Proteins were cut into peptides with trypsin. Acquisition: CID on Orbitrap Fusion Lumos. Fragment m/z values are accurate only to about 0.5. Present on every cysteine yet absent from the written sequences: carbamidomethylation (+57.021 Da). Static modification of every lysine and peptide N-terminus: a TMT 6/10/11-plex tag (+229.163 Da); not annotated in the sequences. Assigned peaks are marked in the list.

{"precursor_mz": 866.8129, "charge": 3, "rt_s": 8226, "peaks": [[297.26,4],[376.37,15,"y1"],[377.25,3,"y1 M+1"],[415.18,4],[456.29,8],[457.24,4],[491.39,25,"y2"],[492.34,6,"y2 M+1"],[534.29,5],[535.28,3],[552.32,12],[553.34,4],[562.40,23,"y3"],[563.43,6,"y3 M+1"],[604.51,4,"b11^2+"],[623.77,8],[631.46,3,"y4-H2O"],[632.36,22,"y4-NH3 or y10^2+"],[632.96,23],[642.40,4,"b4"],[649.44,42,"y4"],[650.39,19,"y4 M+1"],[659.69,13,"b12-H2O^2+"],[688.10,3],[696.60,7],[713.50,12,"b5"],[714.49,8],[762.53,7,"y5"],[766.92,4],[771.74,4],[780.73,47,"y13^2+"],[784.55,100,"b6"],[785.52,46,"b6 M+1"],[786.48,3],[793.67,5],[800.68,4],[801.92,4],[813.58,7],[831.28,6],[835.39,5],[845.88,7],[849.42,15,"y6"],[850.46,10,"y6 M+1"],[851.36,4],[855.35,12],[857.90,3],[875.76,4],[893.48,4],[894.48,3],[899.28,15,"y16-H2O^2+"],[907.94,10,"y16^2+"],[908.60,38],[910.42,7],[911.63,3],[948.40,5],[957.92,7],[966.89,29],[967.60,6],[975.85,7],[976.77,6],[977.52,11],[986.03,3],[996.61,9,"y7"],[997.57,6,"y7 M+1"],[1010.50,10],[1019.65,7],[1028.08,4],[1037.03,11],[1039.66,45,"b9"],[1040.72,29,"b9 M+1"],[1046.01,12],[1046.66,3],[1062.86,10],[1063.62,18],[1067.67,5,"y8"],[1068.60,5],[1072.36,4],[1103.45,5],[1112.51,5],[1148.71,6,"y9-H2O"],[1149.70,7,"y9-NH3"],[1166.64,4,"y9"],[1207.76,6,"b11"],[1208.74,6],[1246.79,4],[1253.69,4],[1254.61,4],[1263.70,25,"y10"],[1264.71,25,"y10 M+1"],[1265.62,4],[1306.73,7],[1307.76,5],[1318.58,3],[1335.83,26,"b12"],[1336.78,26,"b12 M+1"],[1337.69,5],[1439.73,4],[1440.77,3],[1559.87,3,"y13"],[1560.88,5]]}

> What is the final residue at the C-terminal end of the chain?
The residue is lysine (K).

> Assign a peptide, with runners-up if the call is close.
* LEVAAAPGTPAQPVAM[+15.9949]SLSADK | 99%

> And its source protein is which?
COMM domain-containing protein 4 (COMMD4, Q9H0A8), residues 159 to 180.

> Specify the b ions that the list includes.
b4, b5, b6, b9, b11 and b12.